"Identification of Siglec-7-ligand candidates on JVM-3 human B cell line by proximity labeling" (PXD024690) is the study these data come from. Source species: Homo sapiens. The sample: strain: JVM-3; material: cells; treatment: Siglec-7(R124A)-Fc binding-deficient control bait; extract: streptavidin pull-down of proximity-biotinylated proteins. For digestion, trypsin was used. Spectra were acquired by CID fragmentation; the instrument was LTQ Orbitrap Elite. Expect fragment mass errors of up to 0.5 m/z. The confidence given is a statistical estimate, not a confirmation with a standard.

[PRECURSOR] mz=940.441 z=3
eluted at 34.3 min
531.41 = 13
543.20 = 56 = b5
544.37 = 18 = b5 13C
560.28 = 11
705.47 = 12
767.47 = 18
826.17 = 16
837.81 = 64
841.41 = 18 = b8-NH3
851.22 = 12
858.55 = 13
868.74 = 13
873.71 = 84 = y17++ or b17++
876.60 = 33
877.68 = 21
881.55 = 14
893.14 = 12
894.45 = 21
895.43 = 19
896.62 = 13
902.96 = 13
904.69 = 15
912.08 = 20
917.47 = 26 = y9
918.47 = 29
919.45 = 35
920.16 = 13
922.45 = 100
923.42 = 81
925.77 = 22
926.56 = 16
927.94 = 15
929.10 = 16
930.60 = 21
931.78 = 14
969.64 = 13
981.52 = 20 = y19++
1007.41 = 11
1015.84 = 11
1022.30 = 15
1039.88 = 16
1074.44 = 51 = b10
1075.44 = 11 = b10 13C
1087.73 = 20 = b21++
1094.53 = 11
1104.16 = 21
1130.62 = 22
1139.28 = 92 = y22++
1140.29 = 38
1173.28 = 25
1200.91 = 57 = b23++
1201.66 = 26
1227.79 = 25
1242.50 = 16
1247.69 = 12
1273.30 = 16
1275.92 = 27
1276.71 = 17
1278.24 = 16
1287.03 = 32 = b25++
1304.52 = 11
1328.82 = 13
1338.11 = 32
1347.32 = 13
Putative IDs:
  [+27.9949]-RGEGDAPFSEPGTTSTQRPSSPETATK: speculative
Measured neutral mass: 2818.301 Da